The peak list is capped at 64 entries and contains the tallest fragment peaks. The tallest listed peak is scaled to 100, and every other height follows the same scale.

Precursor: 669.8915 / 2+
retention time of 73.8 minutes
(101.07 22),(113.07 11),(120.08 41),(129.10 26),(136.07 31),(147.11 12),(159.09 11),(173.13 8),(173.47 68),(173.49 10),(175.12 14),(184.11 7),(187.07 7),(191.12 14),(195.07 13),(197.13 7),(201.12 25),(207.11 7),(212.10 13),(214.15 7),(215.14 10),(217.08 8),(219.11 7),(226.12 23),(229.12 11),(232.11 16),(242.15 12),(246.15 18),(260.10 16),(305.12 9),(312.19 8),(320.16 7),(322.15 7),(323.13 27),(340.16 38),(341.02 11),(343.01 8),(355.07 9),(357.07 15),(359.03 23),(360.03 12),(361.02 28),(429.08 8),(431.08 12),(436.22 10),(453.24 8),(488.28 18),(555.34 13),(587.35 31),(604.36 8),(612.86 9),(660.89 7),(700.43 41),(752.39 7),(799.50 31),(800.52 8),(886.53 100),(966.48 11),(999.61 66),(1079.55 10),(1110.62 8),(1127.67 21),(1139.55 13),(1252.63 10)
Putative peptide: NPQLSVLVLEAR
Match confidence: 99%
PTMs: none
Precursor mass error: +1.3 ppm
Order not shown by the fragments: L9-E10
Peaks accounted for:
(101.07 22) (imm. Q),(113.07 11) (unassigned),(120.08 41) (unassigned),(129.10 26) (unassigned),(136.07 31) (unassigned),(147.11 12) (unassigned),(159.09 11) (unassigned),(173.13 8) (int LS-CO),(173.47 68) (unassigned),(173.49 10) (unassigned),(175.12 14) (y1),(184.11 7) (a2),(187.07 7) (unassigned),(191.12 14) (unassigned),(195.07 13) (b2-NH3),(197.13 7) (unassigned),(201.12 25) (int LS),(207.11 7) (unassigned),(212.10 13) (b2),(214.15 7) (int QL-CO),(215.14 10) (unassigned),(217.08 8) (unassigned),(219.11 7) (unassigned),(226.12 23) (int PQ),(229.12 11) (unassigned),(232.11 16) (unassigned),(242.15 12) (int QL),(246.15 18) (y2),(260.10 16) (unassigned),(305.12 9) (unassigned),(312.19 8) (unassigned),(320.16 7) (unassigned),(322.15 7) (b3-H2O),(323.13 27) (b3-NH3),(340.16 38) (b3),(341.02 11) (unassigned),(343.01 8) (unassigned),(355.07 9) (unassigned),(357.07 15) (unassigned),(359.03 23) (unassigned),(360.03 12) (unassigned),(361.02 28) (unassigned),(429.08 8) (unassigned),(431.08 12) (unassigned),(436.22 10) (b4-NH3),(453.24 8) (b4),(488.28 18) (y4),(555.34 13) (y10-H2O++),(587.35 31) (y5),(604.36 8) (y11-NH3++),(612.86 9) (y11++),(660.89 7) (prec-H2O++),(700.43 41) (y6),(752.39 7) (unassigned),(799.50 31) (y7),(800.52 8) (unassigned),(886.53 100) (y8),(966.48 11) (unassigned),(999.61 66) (y9),(1079.55 10) (unassigned),(1110.62 8) (unassigned),(1127.67 21) (y10),(1139.55 13) (unassigned),(1252.63 10) (unassigned)

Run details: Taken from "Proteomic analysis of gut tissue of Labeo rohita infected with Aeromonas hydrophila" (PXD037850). Source organism: Labeo rohita. Sample details: material: intestine tissue; treatment: vehicle (PBS injection); time: 48 hours post infection. Proteins were subjected to digestion with trypsin. Precursors were fragmented using HCD; instrument: Orbitrap Fusion.